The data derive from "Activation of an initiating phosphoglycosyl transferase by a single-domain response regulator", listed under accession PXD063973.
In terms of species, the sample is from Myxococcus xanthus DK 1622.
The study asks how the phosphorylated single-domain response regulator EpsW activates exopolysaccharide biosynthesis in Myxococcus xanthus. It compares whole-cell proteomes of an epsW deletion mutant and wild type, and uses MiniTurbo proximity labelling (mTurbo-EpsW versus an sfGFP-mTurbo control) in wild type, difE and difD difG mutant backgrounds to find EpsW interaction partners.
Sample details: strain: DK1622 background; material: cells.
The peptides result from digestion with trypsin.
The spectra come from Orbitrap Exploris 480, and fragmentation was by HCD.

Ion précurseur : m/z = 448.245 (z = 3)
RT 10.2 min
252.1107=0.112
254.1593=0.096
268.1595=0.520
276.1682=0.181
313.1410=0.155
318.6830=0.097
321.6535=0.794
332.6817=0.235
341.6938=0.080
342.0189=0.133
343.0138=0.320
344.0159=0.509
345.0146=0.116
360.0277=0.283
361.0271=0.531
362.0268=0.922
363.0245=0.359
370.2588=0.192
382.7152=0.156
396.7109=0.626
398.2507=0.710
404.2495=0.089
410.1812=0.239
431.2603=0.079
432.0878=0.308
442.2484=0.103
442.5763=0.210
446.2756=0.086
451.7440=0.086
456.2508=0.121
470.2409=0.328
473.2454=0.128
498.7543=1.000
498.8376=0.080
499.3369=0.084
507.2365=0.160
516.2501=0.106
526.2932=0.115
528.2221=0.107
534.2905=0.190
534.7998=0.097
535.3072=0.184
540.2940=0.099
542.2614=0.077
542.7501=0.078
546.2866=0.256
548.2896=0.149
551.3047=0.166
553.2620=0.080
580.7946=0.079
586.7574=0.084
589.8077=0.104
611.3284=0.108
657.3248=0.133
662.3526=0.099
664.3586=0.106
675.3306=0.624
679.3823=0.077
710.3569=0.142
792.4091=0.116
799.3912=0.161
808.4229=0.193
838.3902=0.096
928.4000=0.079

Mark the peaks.
404.25  y4+
276.17  y5++ +F
679.38  y6+ +Q
808.42  y7+ +E
473.25  y8++ +H
398.25  b4+
535.31  b5+ +H
268.16  b5++
664.36  b6+ +E
332.68  b6++
792.41  b7+ +Q
396.71  b7++
470.24  b8++ +F
498.75  b9++ +G
548.29  b10++ +V
534.29  y5-NH3+
662.35  y6-NH3+
589.81  b11-H2O++
370.26  a4+
442.25  p-H2O+++
442.58  p-NH3+++

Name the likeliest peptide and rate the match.
RAAVHEQFGVTK, probability 99%

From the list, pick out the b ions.
b4, b5, b6, b7, b8, b9 and b10.

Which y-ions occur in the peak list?
y4, y5, y6, y7 and y8.